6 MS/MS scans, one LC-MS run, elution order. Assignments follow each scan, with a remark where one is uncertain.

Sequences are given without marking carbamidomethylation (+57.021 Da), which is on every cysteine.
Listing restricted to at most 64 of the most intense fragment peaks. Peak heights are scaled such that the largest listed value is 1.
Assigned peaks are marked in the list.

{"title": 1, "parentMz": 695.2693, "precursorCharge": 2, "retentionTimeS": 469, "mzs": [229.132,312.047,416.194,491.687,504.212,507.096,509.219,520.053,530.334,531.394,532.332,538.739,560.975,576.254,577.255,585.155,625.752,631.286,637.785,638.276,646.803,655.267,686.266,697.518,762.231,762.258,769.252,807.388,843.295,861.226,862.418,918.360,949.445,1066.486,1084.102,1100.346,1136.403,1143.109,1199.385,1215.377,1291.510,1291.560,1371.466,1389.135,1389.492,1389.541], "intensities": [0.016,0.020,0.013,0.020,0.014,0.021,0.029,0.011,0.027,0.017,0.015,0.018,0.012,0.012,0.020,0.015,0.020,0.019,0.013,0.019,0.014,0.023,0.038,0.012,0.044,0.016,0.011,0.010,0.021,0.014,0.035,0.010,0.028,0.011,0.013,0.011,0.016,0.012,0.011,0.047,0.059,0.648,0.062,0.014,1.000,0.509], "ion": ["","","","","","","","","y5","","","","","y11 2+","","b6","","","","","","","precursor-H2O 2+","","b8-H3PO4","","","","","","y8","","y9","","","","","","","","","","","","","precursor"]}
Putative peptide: S(+79.97)ASDSGCDPASKK
Certainty: probable
Calculated monoisotopic mass: 1388.5279 Da; Explained intensity: 23%; Backbone bonds with an ion: 5 of 12; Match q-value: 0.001; Precursor neutral mass: 1388.524 Da; Residues whose order the peaks leave open: S1-A2, S3-D4, C7-D8, P9-K13

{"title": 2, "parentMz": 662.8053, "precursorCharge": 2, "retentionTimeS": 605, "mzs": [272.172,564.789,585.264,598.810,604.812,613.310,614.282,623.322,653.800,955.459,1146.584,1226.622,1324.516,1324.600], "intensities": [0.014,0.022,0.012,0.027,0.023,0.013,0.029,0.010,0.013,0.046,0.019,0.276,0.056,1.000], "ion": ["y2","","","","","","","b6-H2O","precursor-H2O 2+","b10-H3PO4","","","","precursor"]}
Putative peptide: IRAENGTGSS(+79.97)PR
Certainty: uncertain
Competing matches: IRAENGTGS(+79.97)SPR, outside chance; IRAENGT(+79.97)GSSPR, outside chance
Localization is not certain.
Precursor neutral mass: 1323.596 Da

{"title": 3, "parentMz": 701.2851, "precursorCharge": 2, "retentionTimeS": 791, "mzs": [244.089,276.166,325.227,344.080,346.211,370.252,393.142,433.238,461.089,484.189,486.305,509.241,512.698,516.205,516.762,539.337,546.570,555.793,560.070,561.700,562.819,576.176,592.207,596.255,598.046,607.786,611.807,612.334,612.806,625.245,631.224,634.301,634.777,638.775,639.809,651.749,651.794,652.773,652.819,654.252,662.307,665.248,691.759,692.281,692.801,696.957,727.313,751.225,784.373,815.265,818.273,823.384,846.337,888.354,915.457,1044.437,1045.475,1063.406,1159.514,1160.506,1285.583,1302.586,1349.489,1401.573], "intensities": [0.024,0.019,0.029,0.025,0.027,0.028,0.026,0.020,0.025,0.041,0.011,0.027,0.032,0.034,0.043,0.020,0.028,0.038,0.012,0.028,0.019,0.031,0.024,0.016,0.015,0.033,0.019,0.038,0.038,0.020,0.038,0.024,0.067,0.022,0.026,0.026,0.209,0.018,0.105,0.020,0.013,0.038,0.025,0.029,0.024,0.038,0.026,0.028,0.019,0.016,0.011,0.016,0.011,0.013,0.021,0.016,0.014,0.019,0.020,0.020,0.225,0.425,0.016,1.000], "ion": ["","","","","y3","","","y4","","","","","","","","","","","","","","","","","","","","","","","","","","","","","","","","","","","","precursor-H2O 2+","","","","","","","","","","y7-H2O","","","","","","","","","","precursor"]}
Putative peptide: KLSS(+79.97)ETY(+79.97)SQAK
Certainty: outside chance
Competing matches: KLS(+79.97)SETY(+79.97)SQAK, outside chance; KLSSET(+79.97)Y(+79.97)SQAK, outside chance
Localization is not certain.
Precursor neutral mass: 1400.556 Da

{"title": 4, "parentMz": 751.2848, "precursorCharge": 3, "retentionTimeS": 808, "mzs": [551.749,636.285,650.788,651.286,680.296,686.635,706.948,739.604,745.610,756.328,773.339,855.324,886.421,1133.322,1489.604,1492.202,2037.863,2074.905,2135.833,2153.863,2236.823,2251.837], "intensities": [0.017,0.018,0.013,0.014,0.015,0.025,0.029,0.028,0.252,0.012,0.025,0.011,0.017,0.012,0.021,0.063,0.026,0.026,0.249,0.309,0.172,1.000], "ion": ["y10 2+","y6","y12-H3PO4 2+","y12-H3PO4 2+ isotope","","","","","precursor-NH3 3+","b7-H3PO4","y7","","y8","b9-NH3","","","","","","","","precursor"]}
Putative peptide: QRGS(+79.97)ETDT(+79.97)DSEIHESASDK
Certainty: uncertain
Competing matches: QRGSET(+79.97)DT(+79.97)DSEIHESASDK, outside chance; QRGS(+79.97)ETDTDS(+79.97)EIHESASDK, outside chance
Localization is not certain.
Precursor neutral mass: 2250.833 Da

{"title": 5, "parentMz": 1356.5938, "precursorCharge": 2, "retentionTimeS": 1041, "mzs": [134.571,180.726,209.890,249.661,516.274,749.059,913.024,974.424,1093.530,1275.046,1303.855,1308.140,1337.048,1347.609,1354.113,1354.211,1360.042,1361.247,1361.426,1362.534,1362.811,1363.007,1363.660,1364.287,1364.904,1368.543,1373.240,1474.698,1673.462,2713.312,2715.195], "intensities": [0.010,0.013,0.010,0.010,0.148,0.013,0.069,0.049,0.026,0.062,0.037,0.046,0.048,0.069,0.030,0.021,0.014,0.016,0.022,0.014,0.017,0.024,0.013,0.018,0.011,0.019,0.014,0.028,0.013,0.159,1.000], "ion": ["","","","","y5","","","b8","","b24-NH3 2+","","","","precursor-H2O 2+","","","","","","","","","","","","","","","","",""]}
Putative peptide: TEIKEEEDQPSTSATQSS(+79.97)PAPGQSK
Certainty: outside chance
Competing matches: TEIKEEEDQPSTSATQS(+79.97)SPAPGQSK, outside chance; TEIKEEEDQPSTS(+79.97)ATQSSPAPGQSK, outside chance; TEIKEEEDQPS(+79.97)TSATQSSPAPGQSK, outside chance
Localization is not certain.
Precursor neutral mass: 2711.173 Da

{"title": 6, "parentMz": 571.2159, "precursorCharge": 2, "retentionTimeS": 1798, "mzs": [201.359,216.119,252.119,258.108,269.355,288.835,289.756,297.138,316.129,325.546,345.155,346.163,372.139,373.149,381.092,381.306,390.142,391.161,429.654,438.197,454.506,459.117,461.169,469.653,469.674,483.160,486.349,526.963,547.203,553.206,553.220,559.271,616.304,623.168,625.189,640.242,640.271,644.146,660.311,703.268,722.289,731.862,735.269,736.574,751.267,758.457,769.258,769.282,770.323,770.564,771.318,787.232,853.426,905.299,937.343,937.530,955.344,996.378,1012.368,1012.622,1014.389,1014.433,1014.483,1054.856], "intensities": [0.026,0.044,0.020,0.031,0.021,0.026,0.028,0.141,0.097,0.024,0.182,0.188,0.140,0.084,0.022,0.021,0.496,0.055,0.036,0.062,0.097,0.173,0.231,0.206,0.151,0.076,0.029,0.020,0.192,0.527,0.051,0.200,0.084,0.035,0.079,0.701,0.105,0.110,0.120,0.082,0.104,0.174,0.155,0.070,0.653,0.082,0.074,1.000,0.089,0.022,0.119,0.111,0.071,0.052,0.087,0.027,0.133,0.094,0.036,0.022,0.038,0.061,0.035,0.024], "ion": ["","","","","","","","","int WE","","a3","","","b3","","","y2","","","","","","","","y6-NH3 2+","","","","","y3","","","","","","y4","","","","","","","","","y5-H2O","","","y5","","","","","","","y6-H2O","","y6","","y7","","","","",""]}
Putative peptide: (+42.01)-SGWESYY(+79.97)K
Certainty: secure
Calculated monoisotopic mass: 1140.4165 Da; Explained intensity: 50%; Backbone bonds with an ion: 6 of 7; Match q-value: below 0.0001; Precursor neutral mass: 1140.417 Da; Residues whose order the peaks leave open: Y7-K8

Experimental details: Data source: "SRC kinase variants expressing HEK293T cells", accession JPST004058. The specimen is from Homo sapiens. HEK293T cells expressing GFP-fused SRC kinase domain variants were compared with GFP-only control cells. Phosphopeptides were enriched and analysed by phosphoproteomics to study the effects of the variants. Conditions of this sample: strain: HEK293T; material: cell lysate; extract: TiO2 phosphopeptide enrichment. Proteolysis: trypsin.